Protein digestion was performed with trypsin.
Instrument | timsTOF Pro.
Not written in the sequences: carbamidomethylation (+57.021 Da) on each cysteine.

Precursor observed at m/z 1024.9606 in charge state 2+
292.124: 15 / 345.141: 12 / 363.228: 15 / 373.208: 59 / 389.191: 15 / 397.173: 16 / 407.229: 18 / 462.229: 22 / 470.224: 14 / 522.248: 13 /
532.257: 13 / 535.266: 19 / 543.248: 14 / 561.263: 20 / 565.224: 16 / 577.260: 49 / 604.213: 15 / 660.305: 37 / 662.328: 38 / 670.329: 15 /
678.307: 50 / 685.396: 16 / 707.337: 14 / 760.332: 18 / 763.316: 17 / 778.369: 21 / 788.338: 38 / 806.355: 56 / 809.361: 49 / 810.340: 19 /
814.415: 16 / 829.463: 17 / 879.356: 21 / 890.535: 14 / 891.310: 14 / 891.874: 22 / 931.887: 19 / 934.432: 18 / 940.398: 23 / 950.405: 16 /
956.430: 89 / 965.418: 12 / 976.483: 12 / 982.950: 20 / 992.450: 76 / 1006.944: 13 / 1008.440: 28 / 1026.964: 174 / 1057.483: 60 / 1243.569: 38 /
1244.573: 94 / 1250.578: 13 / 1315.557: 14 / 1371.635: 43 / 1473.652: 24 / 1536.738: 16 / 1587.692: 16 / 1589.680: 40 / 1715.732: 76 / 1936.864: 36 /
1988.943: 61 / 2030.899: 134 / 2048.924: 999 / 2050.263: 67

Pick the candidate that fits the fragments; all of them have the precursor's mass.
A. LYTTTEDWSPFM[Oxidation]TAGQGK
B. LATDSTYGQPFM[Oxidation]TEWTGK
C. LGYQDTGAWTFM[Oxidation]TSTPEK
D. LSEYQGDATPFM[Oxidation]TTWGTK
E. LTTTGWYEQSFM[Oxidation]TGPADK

Chosen: C (LGYQDTGAWTFM[Oxidation]TSTPEK).

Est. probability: 99%
Labelled peaks: y3 (373.21); y6 (662.33); y7 (809.36); y8 (956.43); y9 (1057.48); y10 (1243.57); y12 (1371.64); y14 (1587.69); y15 (1715.73); b4 (462.23); b5 (577.26); b6 (678.31); b8 (806.36); b9 (992.45); b6-H2O (660.31); a8 (778.37); parent (2048.92); int(QDT) (345.14)